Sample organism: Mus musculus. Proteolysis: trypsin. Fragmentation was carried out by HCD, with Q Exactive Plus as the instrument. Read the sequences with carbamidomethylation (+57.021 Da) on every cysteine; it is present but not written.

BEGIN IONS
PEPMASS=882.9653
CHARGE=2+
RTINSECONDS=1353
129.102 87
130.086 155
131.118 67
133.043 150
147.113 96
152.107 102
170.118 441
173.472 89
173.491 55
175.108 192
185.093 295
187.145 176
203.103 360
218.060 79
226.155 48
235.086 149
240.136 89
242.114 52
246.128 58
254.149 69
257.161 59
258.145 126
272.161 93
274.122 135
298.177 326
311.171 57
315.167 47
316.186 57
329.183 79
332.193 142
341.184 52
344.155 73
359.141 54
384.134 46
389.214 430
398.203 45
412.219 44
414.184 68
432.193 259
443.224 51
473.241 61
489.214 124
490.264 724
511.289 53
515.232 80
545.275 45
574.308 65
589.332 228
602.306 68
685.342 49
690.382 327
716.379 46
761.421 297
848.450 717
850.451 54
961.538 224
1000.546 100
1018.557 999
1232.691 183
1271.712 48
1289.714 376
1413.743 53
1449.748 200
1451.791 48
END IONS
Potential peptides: {"TTICGK(hib)GLSATVTGGQK": 0.90}
Modifications: hydroxyisobutyrylation on K6; Theoretical neutral mass: 1763.9087 Da; Matched intensity: 79%; Bonds covered: 14 of 16; Observed mass: 1763.916 Da; Order taken from the database: G15-Q16
Peak identities: {"129.102": "y1-18", "130.086": "y1-17", "133.043": "Imm-C(cam)", "147.113": "y1", "175.108": "a2", "185.093": "b2-18", "203.103": "b2", "218.060": "int. CG", "246.128": "int. IC-28", "257.161": "y2-18", "258.145": "y2-17", "272.161": "int. GK(hib)", "274.122": "int. IC", "298.177": "b3-18", "315.167": "y3-17", "316.186": "b3", "329.183": "int. GK(hib)G", "332.193": "y3", "344.155": "int. TGGQ", "389.214": "y4", "432.193": "int. CGK(hib)", "473.241": "y5-17", "489.214": "int. CGK(hib)G", "490.264": "y5", "515.232": "b5-18", "545.275": "int. ICGK(hib)", "589.332": "y6", "690.382": "y7", "716.379": "y14-18^2", "761.421": "y8", "848.450": "y9", "961.538": "y10", "1000.546": "y11-18", "1018.557": "y11", "1232.691": "y12", "1271.712": "y13-18", "1289.714": "y13", "1449.748": "y14"}